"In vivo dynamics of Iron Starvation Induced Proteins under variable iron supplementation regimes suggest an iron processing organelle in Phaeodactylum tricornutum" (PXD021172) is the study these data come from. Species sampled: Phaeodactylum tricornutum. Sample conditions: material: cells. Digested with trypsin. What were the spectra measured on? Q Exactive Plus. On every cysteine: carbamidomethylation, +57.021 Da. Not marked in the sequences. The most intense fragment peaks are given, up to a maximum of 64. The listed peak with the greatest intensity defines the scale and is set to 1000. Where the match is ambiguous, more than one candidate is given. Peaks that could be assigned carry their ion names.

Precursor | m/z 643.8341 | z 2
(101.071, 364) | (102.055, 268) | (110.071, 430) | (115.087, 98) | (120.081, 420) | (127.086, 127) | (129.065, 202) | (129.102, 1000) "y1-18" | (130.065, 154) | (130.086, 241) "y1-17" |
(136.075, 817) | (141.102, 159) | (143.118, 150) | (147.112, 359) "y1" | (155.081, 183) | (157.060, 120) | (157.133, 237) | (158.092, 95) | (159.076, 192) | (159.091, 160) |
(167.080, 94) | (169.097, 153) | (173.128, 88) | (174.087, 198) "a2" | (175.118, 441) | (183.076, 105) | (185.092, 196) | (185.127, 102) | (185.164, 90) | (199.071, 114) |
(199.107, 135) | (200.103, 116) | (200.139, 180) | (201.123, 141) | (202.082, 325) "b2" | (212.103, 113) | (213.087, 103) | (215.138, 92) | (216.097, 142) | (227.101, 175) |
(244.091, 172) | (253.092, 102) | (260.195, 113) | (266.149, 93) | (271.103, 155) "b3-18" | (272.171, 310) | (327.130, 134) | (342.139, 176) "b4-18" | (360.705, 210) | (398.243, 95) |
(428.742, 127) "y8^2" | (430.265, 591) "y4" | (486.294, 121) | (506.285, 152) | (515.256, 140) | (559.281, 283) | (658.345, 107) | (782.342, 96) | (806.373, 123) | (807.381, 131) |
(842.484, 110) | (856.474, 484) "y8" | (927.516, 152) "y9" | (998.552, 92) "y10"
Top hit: NSSAAPDTLPSVK
Estimated confidence: 0.99
Modifications: none | Formula: C54H91N15O21 | Monoisotopic mass: 1285.6514 Da | Mass error: +1.7 ppm | Share of listed intensity explained: 30% | Protein match: Uncharacterized protein (PTTT1_LOCUS26527, A0A8J9SND8) | Residues: 145-157 | Neutral mass: 1285.654 Da | Residues the ladder does not order: N1-S2, P6-L9, P10-V12